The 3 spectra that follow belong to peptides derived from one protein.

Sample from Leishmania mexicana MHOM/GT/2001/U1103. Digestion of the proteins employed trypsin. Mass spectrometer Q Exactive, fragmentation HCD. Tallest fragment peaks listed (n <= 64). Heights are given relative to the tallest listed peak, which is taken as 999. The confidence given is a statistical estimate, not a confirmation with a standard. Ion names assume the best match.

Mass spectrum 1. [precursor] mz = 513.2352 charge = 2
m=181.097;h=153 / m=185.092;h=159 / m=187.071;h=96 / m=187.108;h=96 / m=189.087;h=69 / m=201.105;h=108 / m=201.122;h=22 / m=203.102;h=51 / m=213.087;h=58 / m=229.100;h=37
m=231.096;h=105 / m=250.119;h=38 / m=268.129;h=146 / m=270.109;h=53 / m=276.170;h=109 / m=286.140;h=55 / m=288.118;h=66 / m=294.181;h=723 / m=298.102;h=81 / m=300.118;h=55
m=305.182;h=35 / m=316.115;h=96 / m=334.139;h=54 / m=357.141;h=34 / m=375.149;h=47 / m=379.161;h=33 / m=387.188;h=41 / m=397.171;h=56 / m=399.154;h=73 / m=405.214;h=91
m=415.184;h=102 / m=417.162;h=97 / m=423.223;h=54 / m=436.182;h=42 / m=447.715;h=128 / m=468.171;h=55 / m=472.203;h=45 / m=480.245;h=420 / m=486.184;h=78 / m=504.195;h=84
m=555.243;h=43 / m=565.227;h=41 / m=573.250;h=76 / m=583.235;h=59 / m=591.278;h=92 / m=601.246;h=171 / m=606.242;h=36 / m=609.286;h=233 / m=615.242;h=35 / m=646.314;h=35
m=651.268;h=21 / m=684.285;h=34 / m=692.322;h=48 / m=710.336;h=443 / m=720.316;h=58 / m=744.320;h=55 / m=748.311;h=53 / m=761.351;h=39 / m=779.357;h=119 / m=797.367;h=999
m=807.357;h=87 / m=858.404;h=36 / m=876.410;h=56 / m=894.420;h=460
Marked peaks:
y2+: 294.181
y3+: 423.223
y4+: 480.245
y5+: 609.286
y6+: 710.336
y7+: 797.367
y8+: 894.420
y8++: 447.715
b2+: 229.100
y2-H2O+: 276.170
y3-H2O+: 405.214
y5-H2O+: 591.278
y6-H2O+: 692.322
y7-H2O+: 779.357
y8-H2O+: 876.410
a2+: 201.105
int PS: 185.092
int EG: 187.071
int ST: 189.087
int TE-CO: 203.102
int TE-H2O: 213.087
int TE: 231.096
int PST-H2O: 268.129
int TEG-H2O: 270.109
int PST: 286.140
int TEG: 288.118
int EGE-H2O: 298.102
int EGE: 316.115
int GEF: 334.139
int STEG: 375.149
int PSTE: 415.184
int TEGE: 417.162
int PSTEG: 472.203
int PSTEGE: 601.246
Matches: {"MPSTEGEFK": 0.99}

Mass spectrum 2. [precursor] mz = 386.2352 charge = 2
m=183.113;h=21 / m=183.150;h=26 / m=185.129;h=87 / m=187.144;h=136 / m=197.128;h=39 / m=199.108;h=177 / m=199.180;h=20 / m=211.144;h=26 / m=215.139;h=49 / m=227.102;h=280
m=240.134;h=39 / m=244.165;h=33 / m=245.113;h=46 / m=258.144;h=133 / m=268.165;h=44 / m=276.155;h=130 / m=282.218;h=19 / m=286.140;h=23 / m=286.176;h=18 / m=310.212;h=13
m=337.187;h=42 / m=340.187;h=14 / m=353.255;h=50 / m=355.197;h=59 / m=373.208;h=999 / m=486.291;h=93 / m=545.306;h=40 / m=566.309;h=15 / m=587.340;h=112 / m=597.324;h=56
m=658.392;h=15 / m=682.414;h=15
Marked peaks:
y2+: 276.155
y3+: 373.208
y4+: 486.291
y5+: 587.340
b2+: 185.129
b3+: 286.176
y2-H2O+: 258.144
y3-H2O+: 355.197
y6-H2O+: 682.414
b3-H2O+: 268.165
int LP-CO: 183.150
int LT-CO: 187.144
int LT-H2O: 197.128
int PE-CO: 199.108
int LP: 211.144
int LT: 215.139
int PE: 227.102
int LPE: 340.187
Matches: {"ALTLPEK": 0.99}

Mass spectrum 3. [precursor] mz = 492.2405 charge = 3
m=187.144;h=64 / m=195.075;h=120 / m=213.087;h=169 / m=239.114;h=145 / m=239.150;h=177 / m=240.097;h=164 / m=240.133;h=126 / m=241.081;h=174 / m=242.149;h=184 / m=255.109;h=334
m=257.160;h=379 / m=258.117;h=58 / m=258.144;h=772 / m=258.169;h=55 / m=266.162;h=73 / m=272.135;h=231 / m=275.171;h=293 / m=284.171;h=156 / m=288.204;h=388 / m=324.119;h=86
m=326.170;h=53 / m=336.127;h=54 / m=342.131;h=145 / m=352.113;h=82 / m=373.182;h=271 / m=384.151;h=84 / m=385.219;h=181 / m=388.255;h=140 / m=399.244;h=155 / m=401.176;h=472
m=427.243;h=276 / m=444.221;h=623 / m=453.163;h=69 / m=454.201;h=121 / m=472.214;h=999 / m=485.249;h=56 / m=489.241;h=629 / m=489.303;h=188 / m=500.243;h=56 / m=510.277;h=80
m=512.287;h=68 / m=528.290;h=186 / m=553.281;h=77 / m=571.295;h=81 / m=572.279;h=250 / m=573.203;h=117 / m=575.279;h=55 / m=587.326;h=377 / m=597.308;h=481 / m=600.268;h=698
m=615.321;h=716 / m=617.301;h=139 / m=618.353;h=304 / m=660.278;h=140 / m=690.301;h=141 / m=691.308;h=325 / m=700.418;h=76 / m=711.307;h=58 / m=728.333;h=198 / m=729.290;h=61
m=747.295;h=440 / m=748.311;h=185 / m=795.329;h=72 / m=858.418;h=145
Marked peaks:
y2+: 284.171
y3+: 385.219
y4+: 500.243
y5+: 660.278
b4+: 427.243
b5+: 528.290
b6+: 615.321
y2-H2O+: 266.162
y6-H2O+: 729.290
b5-H2O+: 510.277
b6-H2O+: 597.308
a4+: 399.244
a6+: 587.326
Matches: {"NRGVTSISC(+57.02)DTHK": 0.99}
Looks chimeric with: DREAQQEETIQK (3+, m/z 492.24): b2+ 272.135, y2+ 275.171, y3+ 388.255, b3+ 401.176, b4+ 472.214, y4+ 489.303, b6+ 728.333

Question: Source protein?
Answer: sphinganine-1-phosphate aldolase (LMXM_29_2350, E9B108).

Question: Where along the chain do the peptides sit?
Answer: MPSTEGEFK (76-84), ALTLPEK (85-91), NRGVTSISCDTHK (317-329).

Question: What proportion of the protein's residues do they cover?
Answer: Sequence coverage: 29/537 residues, 5%.